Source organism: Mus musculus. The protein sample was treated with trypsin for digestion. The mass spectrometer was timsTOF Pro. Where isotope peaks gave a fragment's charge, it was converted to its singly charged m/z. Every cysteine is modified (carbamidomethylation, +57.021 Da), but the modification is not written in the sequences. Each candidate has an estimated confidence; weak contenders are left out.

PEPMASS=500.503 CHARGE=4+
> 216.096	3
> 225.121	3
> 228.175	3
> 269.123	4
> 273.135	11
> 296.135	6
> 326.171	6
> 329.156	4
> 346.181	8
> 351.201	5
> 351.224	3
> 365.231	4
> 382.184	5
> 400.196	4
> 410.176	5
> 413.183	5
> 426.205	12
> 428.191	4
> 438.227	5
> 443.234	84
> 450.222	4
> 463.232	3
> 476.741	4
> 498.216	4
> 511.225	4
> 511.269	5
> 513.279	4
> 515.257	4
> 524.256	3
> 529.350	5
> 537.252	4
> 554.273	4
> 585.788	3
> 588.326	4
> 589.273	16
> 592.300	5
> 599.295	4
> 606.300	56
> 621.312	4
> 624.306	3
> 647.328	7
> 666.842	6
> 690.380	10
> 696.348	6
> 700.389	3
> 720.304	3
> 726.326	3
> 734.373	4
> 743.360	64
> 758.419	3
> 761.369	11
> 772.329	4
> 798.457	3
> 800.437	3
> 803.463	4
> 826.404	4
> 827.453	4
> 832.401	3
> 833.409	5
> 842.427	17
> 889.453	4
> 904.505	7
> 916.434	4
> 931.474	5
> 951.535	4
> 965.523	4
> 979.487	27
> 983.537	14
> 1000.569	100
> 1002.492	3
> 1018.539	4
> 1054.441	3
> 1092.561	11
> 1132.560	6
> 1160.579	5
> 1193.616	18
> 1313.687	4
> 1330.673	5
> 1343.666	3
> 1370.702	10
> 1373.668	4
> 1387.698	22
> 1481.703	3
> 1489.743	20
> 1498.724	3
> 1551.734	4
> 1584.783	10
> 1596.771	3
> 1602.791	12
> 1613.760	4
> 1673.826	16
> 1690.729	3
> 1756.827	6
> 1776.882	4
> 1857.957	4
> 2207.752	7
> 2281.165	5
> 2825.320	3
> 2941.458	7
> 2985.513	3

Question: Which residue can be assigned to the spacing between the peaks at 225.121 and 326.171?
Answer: For a gap of 101.050, the match is threonine (T), with residue mass 101.048.

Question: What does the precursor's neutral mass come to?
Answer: 1997.983 Da, i.e. (m/z − 1.00728) × 4.

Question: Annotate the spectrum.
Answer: [(346.181, "y3"), (443.234, "y4"), (606.300, "y5"), (743.360, "y6"), (842.427, "y7"), (979.487, "y8"), (1092.561, "y9"), (1193.616, "y10"), (1330.673, "y11"), (1387.698, "y12"), (463.232, "y12+++"), (1602.791, "y14"), (1673.826, "y15"), (592.300, "y16+++"), (225.121, "b2"), (326.171, "b3"), (329.156, "y3-NH3"), (426.205, "y4-NH3"), (589.273, "y5-NH3"), (726.326, "y6-NH3"), (1584.783, "y14-H2O"), (1002.492, "b10-H2O"), (216.096, "int NT"), (269.123, "int PGN"), (296.135, "int TGH"), (400.196, "int VHY"), (410.176, "int NTGH"), (537.252, "int HVHY")]

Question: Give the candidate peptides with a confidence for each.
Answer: (-17.03)-QLTANTGHTIHVHYPGNR
Match confidence: 0.99

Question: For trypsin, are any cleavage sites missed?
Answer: No site was missed.

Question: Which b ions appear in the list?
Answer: b2 and b3.

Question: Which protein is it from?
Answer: E3 ubiquitin-protein ligase HUWE1 (Huwe1, Q7TMY8), residues 2552 to 2569.